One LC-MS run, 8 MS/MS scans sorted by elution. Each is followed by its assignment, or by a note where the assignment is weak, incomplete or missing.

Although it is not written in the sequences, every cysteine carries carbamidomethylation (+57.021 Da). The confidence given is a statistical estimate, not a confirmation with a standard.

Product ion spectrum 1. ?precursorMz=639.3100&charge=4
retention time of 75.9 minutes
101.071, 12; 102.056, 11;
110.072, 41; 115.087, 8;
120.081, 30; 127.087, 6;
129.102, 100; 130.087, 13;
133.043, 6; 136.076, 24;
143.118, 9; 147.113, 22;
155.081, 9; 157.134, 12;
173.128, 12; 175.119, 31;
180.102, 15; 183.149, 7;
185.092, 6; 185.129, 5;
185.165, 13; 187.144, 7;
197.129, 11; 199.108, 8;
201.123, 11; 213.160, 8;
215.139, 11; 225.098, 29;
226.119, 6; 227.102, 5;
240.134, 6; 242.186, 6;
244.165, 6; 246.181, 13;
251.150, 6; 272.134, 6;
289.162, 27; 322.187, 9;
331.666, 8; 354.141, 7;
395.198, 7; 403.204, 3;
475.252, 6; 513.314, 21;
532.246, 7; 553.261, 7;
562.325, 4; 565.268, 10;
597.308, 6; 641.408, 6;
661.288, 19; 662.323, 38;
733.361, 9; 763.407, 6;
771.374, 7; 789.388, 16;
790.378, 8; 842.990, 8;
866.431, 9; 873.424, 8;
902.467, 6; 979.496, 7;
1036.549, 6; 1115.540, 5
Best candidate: SHENEAEALRGEIQ[Deamidated]SLKEENNR (confidence 65%) / SHEN[Deamidated]EAEALRGEIQSLKEENNR (confidence 20%)
These differ only in where the modification sits.
Protein's organism: Homo sapiens
Peak labels (first sequence): 110.072 [Imm-H]; 175.119 [y1]; 225.098 [b2]; 289.162 [y2]; 661.288 [y5]; 789.388 [y6]; 102.056 [Imm-E]; 354.141 [b3]; 532.246 [y4]; 395.198 [y6²⁺]; 771.374 [y6-H2O]; 979.496 [y17²⁺]; 902.467 [y7]; 272.134 [y2-NH3]; 403.204 [y3]

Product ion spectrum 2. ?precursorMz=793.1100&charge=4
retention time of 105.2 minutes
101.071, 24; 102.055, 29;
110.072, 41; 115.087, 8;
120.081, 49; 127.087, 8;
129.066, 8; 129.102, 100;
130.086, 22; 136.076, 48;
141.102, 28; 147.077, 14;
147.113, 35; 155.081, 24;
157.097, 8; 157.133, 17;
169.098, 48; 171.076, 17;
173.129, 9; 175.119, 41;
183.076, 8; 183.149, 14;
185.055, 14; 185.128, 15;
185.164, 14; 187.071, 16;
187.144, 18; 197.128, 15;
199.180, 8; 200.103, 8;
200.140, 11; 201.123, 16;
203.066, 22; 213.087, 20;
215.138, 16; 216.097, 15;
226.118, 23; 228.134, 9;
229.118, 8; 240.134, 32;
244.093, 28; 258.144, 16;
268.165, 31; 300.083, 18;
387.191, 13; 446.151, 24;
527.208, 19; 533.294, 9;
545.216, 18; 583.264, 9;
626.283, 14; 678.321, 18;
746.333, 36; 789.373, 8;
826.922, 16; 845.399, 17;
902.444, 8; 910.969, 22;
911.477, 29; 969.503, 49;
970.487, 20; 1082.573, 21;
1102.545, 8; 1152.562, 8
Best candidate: DSDQVAQ[Deamidated]SDGEESPAAEEQLLGEHIKEEK (confidence 60%) / DSDQVAQSDGEESPAAEEQLLGEHIKEEK picked at isotope +1 (confidence 25%)
The 1 Da shift has two readings: isotope or deamidation.
Protein's organism: Homo sapiens
Peak labels (first sequence): 129.102 [y1-H2O]; 969.503 [y8]; 110.072 [Imm-H]; 147.113 [y1]; 240.134 [PAA internal]; 102.055 [Imm-E]; 911.477 [y16²⁺ M+1]; 446.151 [b4]; 101.071 [Imm-Q]; 910.969 [y16²⁺]; 203.066 [b2]; 130.086 [y1-NH3]; 1082.573 [y9]; 527.208 [b5-H2O]; 300.083 [b3-H2O]; 545.216 [b5]; 826.922 [y14²⁺]; 258.144 [y2-H2O]; 185.055 [b2-H2O]; 387.191 [y3-H2O]; 533.294 [y4]; 902.444 [y16-NH3²⁺]

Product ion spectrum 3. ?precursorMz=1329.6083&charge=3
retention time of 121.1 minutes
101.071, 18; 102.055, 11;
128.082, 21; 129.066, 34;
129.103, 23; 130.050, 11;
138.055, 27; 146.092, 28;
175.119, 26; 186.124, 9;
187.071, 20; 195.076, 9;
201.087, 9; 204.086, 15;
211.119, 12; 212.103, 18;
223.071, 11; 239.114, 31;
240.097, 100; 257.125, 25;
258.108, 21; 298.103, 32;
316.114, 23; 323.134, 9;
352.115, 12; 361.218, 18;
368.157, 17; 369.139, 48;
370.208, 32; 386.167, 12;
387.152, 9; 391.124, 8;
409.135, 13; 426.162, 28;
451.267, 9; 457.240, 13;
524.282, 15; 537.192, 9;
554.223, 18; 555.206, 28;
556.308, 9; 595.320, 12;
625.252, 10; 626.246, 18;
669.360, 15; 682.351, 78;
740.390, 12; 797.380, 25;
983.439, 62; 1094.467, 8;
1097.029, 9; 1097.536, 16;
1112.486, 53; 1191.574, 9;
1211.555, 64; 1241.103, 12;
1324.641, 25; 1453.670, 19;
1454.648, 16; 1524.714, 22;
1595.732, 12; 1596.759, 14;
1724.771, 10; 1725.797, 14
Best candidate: QQEGEASSQDM[Oxidation]TAQVTSPSGKVEAAEIVEGEDSAYSVR (confidence 90%)
PTMs: oxidation on M11
Chemical formula: C162H260N46O69S
Matched intensity: 72%
Bonds covered: 16 of 37
Protein's organism: Homo sapiens
Stretches of unproven order: G4-S17, P18-E23, G30-E31, S36-V37
Peak labels: 240.097 [b2-NH3]; 682.351 [y6]; 1211.555 [y11]; 983.439 [y9]; 1112.486 [y10]; 369.139 [b3-NH3]; 298.103 [EGE-H2O internal]; 370.208 [PSGK internal]; 239.114 [b2-H2O]; 426.162 [b4-NH3]; 555.206 [b5-NH3]; 175.119 [y1]; 797.380 [y7]; 257.125 [b2]; 1324.641 [y12]; 316.114 [EGE internal]; 1524.714 [y14]; 258.108 [QE internal]; 187.071 [EG internal]; 1453.670 [y13]; 554.223 [b5-H2O]; 361.218 [y3]; 101.071 [a1]; 626.246 [b6-NH3]; 368.157 [b3-H2O]; 1097.536 [y21²⁺ M+1]; 524.282 [y4]; 595.320 [y5]; 386.167 [b3]; 1595.732 [y15]; 102.055 [Imm-E]; 625.252 [b6-H2O]; 1097.029 [y21²⁺]; 201.087 [EA internal]; 186.124 [GK internal]; 387.152 [EGEA internal]; 1094.467 [y10-H2O]

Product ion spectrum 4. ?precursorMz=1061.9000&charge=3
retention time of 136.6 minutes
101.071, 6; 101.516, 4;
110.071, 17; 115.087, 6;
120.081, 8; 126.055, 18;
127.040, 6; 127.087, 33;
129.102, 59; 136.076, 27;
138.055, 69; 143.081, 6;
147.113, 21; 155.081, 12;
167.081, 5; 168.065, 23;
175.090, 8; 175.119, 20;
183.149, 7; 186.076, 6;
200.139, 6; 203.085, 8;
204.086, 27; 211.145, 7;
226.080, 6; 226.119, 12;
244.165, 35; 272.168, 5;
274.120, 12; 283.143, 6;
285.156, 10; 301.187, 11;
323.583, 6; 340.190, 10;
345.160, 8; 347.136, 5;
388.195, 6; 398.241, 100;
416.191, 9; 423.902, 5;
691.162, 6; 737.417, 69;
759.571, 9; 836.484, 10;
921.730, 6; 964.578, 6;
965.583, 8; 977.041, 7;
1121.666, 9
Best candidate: AMAAAAQDKGQVGPGAGPLELEGVKVPLEPGPK picked at isotope +1 (confidence 80%)
Peak labels: 398.241 [y4]; 737.417 [y7]; 129.102 [y1-H2O]; 244.165 [y2]; 147.113 [y1]; 274.120 [b3]; 226.119 [PGA internal]; 301.187 [y3]; 285.156 [GQV internal]; 836.484 [y8]; 416.191 [b5]; 175.090 [a2]; 203.085 [b2]; 965.583 [y9 M+1]; 345.160 [b4]; 101.071 [Imm-Q]; 964.578 [y9]

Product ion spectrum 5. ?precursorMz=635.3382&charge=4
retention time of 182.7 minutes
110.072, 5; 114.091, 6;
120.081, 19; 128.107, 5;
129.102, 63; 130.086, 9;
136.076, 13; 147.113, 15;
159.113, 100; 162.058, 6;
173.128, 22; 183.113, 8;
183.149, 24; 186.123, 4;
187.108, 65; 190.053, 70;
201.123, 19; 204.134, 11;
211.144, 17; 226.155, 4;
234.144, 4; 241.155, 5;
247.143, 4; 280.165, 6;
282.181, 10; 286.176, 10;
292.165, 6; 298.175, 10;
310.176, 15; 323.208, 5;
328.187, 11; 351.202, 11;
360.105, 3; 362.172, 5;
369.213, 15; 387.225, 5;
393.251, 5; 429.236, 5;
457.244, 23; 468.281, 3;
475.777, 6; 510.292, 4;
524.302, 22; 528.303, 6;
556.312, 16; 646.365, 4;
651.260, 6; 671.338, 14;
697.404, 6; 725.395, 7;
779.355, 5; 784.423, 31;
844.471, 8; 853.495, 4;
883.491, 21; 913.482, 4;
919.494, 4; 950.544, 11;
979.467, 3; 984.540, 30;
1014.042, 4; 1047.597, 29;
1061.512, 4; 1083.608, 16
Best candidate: [Acetyl]-M[Oxidation]LPLSIKDDEYKPPKFNLFGK (confidence 90%)
PTMs: acetylation on the N-terminus and oxidation on M1
Chemical formula: C119H184N26O33S
Matched intensity: 44%
Bonds covered: 9 of 20
Protein's organism: Homo sapiens
Stretches of unproven order: L2-I6, K7-K12, F16-L18
Peak labels: 190.053 [b1]; 187.108 [y2-NH3]; 129.102 [y1-H2O]; 1047.597 [y9]; 524.302 [y9²⁺]; 120.081 [Imm-F]; 147.113 [y1]; 136.076 [Imm-Y]; 351.202 [y3]; 204.134 [y2]; 950.544 [y8]; 298.175 [PLS internal]; 130.086 [y1-NH3]; 725.395 [y6]; 697.404 [PPKFNL internal]; 162.058 [a1]; 280.165 [PLS-H2O internal]; 475.777 [y8²⁺]; 323.208 [KPP internal]; 186.123 [y2-H2O]; 913.482 [y15²⁺]; 853.495 [y7]; 360.105 [DDE internal]

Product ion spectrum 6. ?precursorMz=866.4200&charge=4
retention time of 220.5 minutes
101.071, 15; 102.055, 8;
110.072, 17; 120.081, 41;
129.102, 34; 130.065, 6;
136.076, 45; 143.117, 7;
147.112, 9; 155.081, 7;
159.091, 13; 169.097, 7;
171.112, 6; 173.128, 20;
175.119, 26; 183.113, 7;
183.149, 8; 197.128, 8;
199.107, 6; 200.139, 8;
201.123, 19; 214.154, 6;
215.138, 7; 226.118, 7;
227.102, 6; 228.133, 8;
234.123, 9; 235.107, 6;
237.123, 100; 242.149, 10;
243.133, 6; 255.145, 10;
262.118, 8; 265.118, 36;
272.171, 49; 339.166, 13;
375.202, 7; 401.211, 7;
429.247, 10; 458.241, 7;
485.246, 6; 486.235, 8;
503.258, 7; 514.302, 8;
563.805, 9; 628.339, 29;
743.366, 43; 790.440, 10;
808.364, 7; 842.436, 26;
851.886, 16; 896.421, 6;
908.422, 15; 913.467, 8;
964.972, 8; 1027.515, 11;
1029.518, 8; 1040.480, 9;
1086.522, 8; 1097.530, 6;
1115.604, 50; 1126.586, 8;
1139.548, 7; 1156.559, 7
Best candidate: TYLSAEYN[Deamidated]LETSRHEGLDIIENAVDNLEPR (confidence 70%) / TYLSAEYNLETSRHEGLDIIENAVDNLEPR picked at isotope +1 (confidence 20%)
The 1 Da shift has two readings: isotope or deamidation.
Protein's organism: Homo sapiens
Peak labels (first sequence): 237.123 [a2]; 272.171 [y2]; 136.076 [Imm-Y]; 743.366 [y6]; 265.118 [b2]; 628.339 [y5]; 175.119 [y1]; 842.436 [y7]; 173.128 [LS-CO internal]; 201.123 [LS internal]; 110.072 [Imm-H]; 1027.515 [y9]; 255.145 [y2-NH3]; 228.133 [NL internal]; 200.139 [NL-CO internal]; 913.467 [y8]; 102.055 [Imm-E]; 514.302 [y4]; 1156.559 [y10]; 401.211 [y3]; 215.138 [LE-CO internal]; 183.113 [LS-H2O internal]; 143.117 [GL-CO internal]; 243.133 [LE internal]; 227.102 [EP internal]; 199.107 [EP-CO internal]; 171.112 [GL internal]

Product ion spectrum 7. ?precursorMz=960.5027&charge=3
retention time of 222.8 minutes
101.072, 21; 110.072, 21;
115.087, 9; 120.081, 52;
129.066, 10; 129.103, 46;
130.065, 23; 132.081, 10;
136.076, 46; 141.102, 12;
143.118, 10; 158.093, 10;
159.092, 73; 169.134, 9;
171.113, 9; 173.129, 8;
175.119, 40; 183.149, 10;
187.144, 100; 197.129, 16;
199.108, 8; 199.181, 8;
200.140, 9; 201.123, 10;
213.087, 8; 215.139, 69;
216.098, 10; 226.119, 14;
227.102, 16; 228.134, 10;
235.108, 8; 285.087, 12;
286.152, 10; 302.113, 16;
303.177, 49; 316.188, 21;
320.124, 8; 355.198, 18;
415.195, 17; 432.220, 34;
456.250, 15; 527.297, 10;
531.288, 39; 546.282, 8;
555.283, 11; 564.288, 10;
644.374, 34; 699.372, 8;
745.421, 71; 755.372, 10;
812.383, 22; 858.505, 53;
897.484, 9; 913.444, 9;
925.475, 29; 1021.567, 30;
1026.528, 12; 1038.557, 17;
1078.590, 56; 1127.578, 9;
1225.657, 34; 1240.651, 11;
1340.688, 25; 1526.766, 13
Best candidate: TLTPEKGQSQGLIWDFGYLTLVEQR (confidence 99%)
PTMs: none
Chemical formula: C131H203N33O40
Matched intensity: 74%
Bonds covered: 16 of 24
Protein's organism: Homo sapiens
Stretches of unproven order: T1-L2, P4-G11
Peak labels: 187.144 [a2]; 159.092 [Imm-W]; 745.421 [y6]; 215.139 [b2]; 1078.590 [y9]; 858.505 [y7]; 120.081 [Imm-F]; 303.177 [y2]; 136.076 [Imm-Y]; 175.119 [y1]; 531.288 [y4]; 432.220 [y3]; 1225.657 [y10]; 644.374 [y5]; 1021.567 [y8]; 1340.688 [y11]; 316.188 [b3]; 101.072 [Imm-Q]; 355.198 [b7-H2O²⁺]; 415.195 [y3-NH3]; 197.129 [b2-H2O]; 227.102 [PE internal]; 302.113 [WD internal]; 1526.766 [y12]; 1240.651 [b12]; 555.283 [b11-H2O²⁺]; 143.118 [GL-CO internal]; 286.152 [y2-NH3]; 158.093 [y1-NH3]; 564.288 [b11²⁺]; 216.098 [QS internal]; 755.372 [y12-NH3²⁺]; 171.113 [GL internal]; 1127.578 [b11]; 199.108 [TP internal]; 320.124 [DFG internal]

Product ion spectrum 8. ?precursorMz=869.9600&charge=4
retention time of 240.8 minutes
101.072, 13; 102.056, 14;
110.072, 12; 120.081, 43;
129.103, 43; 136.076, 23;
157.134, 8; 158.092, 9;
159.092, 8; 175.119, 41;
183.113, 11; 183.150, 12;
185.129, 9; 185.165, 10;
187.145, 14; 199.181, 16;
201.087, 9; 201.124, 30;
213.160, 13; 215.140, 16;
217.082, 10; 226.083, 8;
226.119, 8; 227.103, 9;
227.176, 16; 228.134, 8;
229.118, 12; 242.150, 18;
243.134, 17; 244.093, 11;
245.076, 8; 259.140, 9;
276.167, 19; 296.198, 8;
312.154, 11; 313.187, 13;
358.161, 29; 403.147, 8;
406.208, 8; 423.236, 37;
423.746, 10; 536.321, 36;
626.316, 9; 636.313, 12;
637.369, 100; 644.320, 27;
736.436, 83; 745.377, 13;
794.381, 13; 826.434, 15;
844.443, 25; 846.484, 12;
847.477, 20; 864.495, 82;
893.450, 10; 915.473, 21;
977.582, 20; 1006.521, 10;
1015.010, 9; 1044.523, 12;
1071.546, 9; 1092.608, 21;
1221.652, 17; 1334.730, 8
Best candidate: DTGEKLTVAENEAETKLQAILEDIQVTLFTR picked at isotope +1 (confidence 90%)
PTMs: none
Chemical formula: C151H251N39O54
Matched intensity: 83%
Bonds covered: 19 of 30
Protein's organism: Homo sapiens
Stretches of unproven order: D1-T2, G3-E4, K5-L6, N11-A19
Peak labels: 637.369 [y5]; 736.436 [y6]; 864.495 [y7]; 120.081 [Imm-F]; 175.119 [y1]; 423.236 [y3]; 536.321 [y4]; 201.124 [TV internal]; 358.161 [LED internal]; 644.320 [b6]; 844.443 [b8]; 1092.608 [y9]; 915.473 [b9]; 977.582 [y8]; 847.477 [y7-NH3]; 276.167 [y2]; 242.150 [LQ internal]; 243.134 [LE internal]; 1221.652 [y10]; 227.176 [IL internal]; 215.140 [LT internal]; 199.181 [IL-CO internal]; 826.434 [b8-H2O]; 102.056 [Imm-E]; 187.145 [LT-CO internal]; 101.072 [Imm-Q]; 745.377 [b7]; 313.187 [LQA internal]; 846.484 [y7-H2O]; 1044.523 [b10]; 229.118 [DI internal]; 244.093 [EN internal]; 183.113 [TV-H2O internal]; 217.082 [b2]; 423.746 [y7-H2O²⁺]; 201.087 [AE internal]; 626.316 [b6-H2O]; 259.140 [y2-NH3]; 158.092 [y1-NH3]; 1015.010 [b19²⁺]; 1071.546 [b20²⁺]; 185.129 [AI internal]; 406.208 [y3-NH3]; 1334.730 [y11]; 403.147 [b4]; 226.083 [EN-H2O internal]; 245.076 [ED internal]; 228.134 [QV internal]; 157.134 [AI-CO internal]

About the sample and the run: The specimen is from Homo sapiens. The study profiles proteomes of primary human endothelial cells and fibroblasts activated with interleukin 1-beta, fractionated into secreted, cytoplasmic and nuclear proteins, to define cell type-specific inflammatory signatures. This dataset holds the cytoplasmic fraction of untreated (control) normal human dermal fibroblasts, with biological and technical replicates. Cells fractionated into secreted, cytoplasmic and nuclear fractions; proteins digested for bottom-up data-dependent LC-MS/MS on a Q Exactive Orbitrap; MaxQuant label-free quantification. Conditions of this sample: material: primary fibroblasts; treatment: untreated control; extract: cytoplasmic fraction; method: LC-MS/MS data-dependent, Q Exactive, label-free. The digesting enzyme was trypsin. The technique used to fragment the peptides was HCD.